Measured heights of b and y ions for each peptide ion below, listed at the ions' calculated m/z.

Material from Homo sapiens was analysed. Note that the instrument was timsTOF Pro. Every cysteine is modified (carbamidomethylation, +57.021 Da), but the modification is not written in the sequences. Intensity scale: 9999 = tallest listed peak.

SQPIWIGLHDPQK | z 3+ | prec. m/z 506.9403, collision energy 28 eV
<pre>
	MZ=372.224|INT=9999 [y3]
	MZ=652.362|INT=8959 [y11 2+]
	MZ=624.310|INT=8900 [y5]
	MZ=603.835|INT=7572 [y10 2+]
	MZ=547.293|INT=6298 [y9 2+]
	MZ=737.394|INT=4336 [y6]
	MZ=1093.579|INT=3642 [y9]
	MZ=907.500|INT=3584 [y8]
	MZ=487.251|INT=3178 [y4]
	MZ=794.416|INT=3005 [y7]
	MZ=1206.663|INT=693 [y10]
</pre>

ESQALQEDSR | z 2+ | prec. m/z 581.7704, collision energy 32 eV
<pre>
	MZ=634.279|INT=9999 [y5]
	MZ=529.262|INT=9486 [b5]
	MZ=786.363|INT=6205 [b7]
	MZ=747.363|INT=6132 [y6]
	MZ=506.221|INT=6059 [y4]
	MZ=416.178|INT=5620 [b4]
	MZ=818.400|INT=4816 [y7]
</pre>

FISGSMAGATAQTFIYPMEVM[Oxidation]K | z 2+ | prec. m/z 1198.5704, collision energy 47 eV
<pre>
	MZ=750.352|INT=9999 [y6]
	MZ=694.323|INT=6176 [b7]
	MZ=393.217|INT=6059 [y3]
	MZ=623.286|INT=5942 [b6]
	MZ=1173.568|INT=5585 [y9]
	MZ=522.259|INT=5000 [y4]
	MZ=492.245|INT=4294 [b5]
	MZ=1122.525|INT=3881 [b12]
	MZ=751.344|INT=3235 [b8]
	MZ=1026.500|INT=2824 [y8]
	MZ=994.466|INT=2470 [b11]
	MZ=1223.573|INT=1705 [b13]
	MZ=913.416|INT=1471 [y7]
</pre>